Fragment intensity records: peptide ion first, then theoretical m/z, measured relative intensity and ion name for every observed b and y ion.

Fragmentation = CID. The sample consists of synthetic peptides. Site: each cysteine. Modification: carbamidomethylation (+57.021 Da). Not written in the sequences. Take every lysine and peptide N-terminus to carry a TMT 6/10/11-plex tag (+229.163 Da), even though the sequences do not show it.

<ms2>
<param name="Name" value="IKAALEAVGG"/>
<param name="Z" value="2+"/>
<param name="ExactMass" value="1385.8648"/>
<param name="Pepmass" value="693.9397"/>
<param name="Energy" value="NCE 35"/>
<Mz>343.25 432.21 478.34 542.86 578.38 627.91 656.42 842.59 955.67 1044.63 1084.71 1155.75</Mz>
<y>30 10 70 310 999 589 340 20 20 20 20 20</y>
<ann>"b1" "y5" "b5 2+" "b6 2+" "b7 2+" "b8 2+" "b9 2+" "b4" "b5" "y9" "b6" "b7"</ann>
</ms2>

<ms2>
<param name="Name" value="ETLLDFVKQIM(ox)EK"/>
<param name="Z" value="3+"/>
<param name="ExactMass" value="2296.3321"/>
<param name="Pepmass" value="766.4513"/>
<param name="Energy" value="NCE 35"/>
<Mz>376.28 625.88 686.43 702.93 748.95 801.46 823.50 961.54 970.07</Mz>
<y>166 333 166 666 999 833 333 166 166</y>
<ann>"y1" "y6 2+" "b4" "b8 2+" "y8 2+" "b5" "b10 2+" "b12 2+" "y12 2+"</ann>
</ms2>

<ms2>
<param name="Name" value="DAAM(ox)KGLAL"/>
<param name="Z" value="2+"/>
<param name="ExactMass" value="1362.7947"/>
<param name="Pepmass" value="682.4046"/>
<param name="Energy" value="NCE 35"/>
<Mz>345.20 416.23 487.27 496.29 510.31 524.80 581.34 616.86 634.31 730.50 877.54 948.57 1019.61</Mz>
<y>230 80 100 130 10 150 689 999 50 70 50 60 190</y>
<ann>"b1" "b2" "b3" "b5 2+" "y8 2+" "b6 2+" "b7 2+" "b8 2+" "b4" "y5" "y6" "y7" "y8"</ann>
</ms2>

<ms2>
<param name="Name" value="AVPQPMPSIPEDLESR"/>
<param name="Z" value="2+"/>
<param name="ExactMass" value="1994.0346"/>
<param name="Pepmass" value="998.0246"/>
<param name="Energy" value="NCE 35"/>
<Mz>301.21 400.28 504.28 571.79 619.30 625.39 685.83 722.44 798.39 845.40 847.92 853.48 958.48 1037.57 1045.52 1142.57 1150.65 1273.61 1370.66 1376.74 1491.77 1595.77 1694.84 1733.90 1820.93</Mz>
<y>130 400 160 10 60 160 10 10 40 240 30 140 30 30 20 260 160 20 420 40 120 999 50 50 20</y>
<ann>"b1" "b2" "y4" "y10 2+" "y5" "b4" "y12 2+" "b5" "y14 2+" "y7" "y15 2+" "b6" "y8" "b8" "y9" "y10" "b9" "y11" "y12" "b11" "b12" "y14" "y15" "b14" "b15"</ann>
</ms2>

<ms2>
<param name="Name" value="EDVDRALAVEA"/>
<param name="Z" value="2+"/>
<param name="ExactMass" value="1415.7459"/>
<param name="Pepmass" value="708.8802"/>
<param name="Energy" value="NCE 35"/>
<Mz>422.73 458.24 472.26 474.24 514.78 550.30 573.32 599.84 664.36 688.34 729.43 844.44 915.47 943.52 1028.56 1099.59 1198.66</Mz>
<y>80 40 30 90 100 220 90 260 999 350 270 70 10 90 30 60 40</y>
<ann>"y8 2+" "b6 2+" "y9 2+" "b2" "b7 2+" "b8 2+" "y6" "b9 2+" "b10 2+" "b4" "y7" "b5" "b6" "y9" "b7" "b8" "b9"</ann>
</ms2>

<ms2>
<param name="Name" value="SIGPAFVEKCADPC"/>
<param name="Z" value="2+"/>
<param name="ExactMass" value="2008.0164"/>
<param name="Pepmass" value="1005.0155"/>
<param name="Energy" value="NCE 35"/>
<Mz>430.29 487.31 694.42 774.44 802.47 809.96 867.47 901.53 915.99 979.45 1030.58 1579.74</Mz>
<y>20 20 10 20 20 30 999 20 10 20 10 20</y>
<ann>"b2" "b3" "b9 2+" "b10 2+" "b6" "b11 2+" "b12 2+" "b7" "b13 2+" "y6" "b8" "y12"</ann>
</ms2>

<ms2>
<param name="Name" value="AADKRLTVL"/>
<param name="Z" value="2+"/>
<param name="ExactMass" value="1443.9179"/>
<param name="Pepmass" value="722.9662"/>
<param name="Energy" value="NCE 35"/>
<Mz>301.21 372.24 479.83 487.27 500.82 537.35 557.36 572.87 601.40 607.88 657.42 844.53 958.66 1073.69 1144.73</Mz>
<y>30 30 999 519 80 20 30 10 20 80 210 10 539 20 30</y>
<ann>"b1" "b2" "y6 2+" "b3" "b5 2+" "y7 2+" "b6 2+" "y8 2+" "y5" "b7 2+" "b8 2+" "b4" "y6" "y7" "y8"</ann>
</ms2>

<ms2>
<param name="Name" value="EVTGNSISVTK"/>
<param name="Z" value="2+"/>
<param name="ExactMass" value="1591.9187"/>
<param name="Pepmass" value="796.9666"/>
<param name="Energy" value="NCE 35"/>
<Mz>359.21 376.28 388.76 432.27 458.28 477.32 489.30 517.81 559.33 568.33 576.39 616.35 617.86 663.42 730.39 776.51 817.43 863.54 930.51 977.58 1017.54 1034.60 1116.61 1135.65 1217.66 1234.72</Mz>
<y>709 370 30 20 509 709 40 20 360 10 260 200 20 999 410 410 380 400 430 240 350 529 270 859 290 519</y>
<ann>"b1" "y1" "y5 2+" "y6 2+" "b2" "y2" "y7 2+" "y8 2+" "b3" "y9 2+" "y3" "b4" "y10 2+" "y4" "b5" "y5" "b6" "y6" "b7" "y7" "b8" "y8" "b9" "y9" "b10" "y10"</ann>
</ms2>

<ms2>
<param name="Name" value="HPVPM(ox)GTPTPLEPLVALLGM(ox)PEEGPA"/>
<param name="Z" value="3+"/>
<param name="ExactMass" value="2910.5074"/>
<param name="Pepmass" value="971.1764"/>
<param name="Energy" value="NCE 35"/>
<Mz>373.17 582.31 599.27 660.40 687.38 746.30 751.90 803.32 856.97 906.50 916.41 942.02 998.56 1029.49 1055.10 1062.56 1083.61 1100.53 1157.13 1199.60 1205.66 1270.18 1312.68 1334.70 1363.21 1409.73 1411.74 1502.79 1538.78 1748.91</Mz>
<y>50 90 360 40 200 110 160 410 60 390 180 330 120 100 769 10 180 100 999 20 20 190 30 390 450 140 60 10 70 80</y>
<ann>"y4" "b9 2+" "y6" "b4" "b11 2+" "y7" "b12 2+" "y8" "b14 2+" "b15 2+" "y9" "b16 2+" "b17 2+" "y10" "b18 2+" "b8" "b19 2+" "y11" "b20 2+" "y12" "b21 2+" "b22 2+" "y13" "b23 2+" "b24 2+" "y14" "b25 2+" "b12" "y15" "y17"</ann>
</ms2>

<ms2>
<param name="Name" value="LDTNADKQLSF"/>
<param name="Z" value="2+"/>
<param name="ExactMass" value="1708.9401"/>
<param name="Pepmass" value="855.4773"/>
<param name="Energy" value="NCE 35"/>
<Mz>343.25 458.28 559.33 576.32 608.85 672.88 673.37 729.42 744.41 772.94 859.44 966.55 1037.58 1151.63 1216.69 1252.67 1344.75 1367.70</Mz>
<y>110 639 80 20 220 999 220 979 180 789 320 140 110 130 40 609 20 230</y>
<ann>"b1" "b2" "b3" "y8 2+" "b7 2+" "b8 2+" "b4" "b9 2+" "b5" "b10 2+" "b6" "y6" "y7" "y8" "b7" "y9" "b8" "y10"</ann>
</ms2>

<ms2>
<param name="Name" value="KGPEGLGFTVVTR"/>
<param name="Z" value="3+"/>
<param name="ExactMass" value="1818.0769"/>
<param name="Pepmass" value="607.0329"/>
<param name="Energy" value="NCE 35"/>
<Mz>175.12 276.17 288.18 294.22 322.73 371.25 375.24 435.78 464.29 474.30 520.83 549.34 575.35 587.43 588.32 622.87 644.45 673.40 722.93 772.47 779.44 822.99 892.53 949.55 1175.64 1232.66</Mz>
<y>65 43 22 130 109 43 43 999 348 65 478 543 174 130 43 369 43 630 890 782 434 391 65 478 65 130</y>
<ann>"y1" "y2" "y5 2+" "b1 2+" "b2 2+" "b3 2+" "y3" "b4 2+" "b5 2+" "y4" "b6 2+" "b7 2+" "y5" "b1" "y11 2+" "b8 2+" "b2" "b9 2+" "b10 2+" "b11 2+" "y7" "b12 2+" "y8" "y9" "y11" "y12"</ann>
</ms2>

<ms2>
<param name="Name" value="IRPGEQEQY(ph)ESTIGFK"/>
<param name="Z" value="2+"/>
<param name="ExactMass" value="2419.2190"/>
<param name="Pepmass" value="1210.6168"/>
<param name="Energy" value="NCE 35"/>
<Mz>343.25 376.28 499.36 523.34 580.37 584.32 596.41 627.30 653.43 691.33 693.45 705.83 770.36 782.47 794.50 813.87 819.88 864.40 881.53 884.41 910.53 912.92 920.94 949.45 961.44 1010.57 1022.98 1039.57 1167.63 1253.60 1381.66 1410.66 1510.70 1539.70 1626.74 1638.76 1727.78 1767.80 1824.83 1840.87 1897.89 1921.88</Mz>
<y>20 310 410 200 999 20 20 10 110 30 310 10 90 619 200 40 60 90 709 40 270 70 60 140 120 150 130 929 500 50 60 70 40 210 30 10 90 20 220 390 100 200</y>
<ann>"b1" "y1" "b2" "y2" "y3" "b8 2+" "b3" "y8 2+" "b4" "y9 2+" "y4" "b9 2+" "b10 2+" "b5" "y5" "b11 2+" "y11 2+" "b12 2+" "y6" "y12 2+" "b6" "y13 2+" "b13 2+" "b14 2+" "y14 2+" "y7" "b15 2+" "b7" "b8" "y8" "y9" "b9" "y10" "b10" "b11" "y11" "b12" "y12" "y13" "b13" "b14" "y14"</ann>
</ms2>

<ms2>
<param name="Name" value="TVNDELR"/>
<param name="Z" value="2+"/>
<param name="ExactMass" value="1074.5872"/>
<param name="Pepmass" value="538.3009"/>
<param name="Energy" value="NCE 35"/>
<Mz>175.12 288.20 331.22 417.25 430.29 532.27 544.33 646.32 659.36 745.38 788.40 901.48</Mz>
<y>120 839 50 519 50 120 40 40 789 70 999 160</y>
<ann>"y1" "y2" "b1" "y3" "b2" "y4" "b3" "y5" "b4" "y6" "b5" "b6"</ann>
</ms2>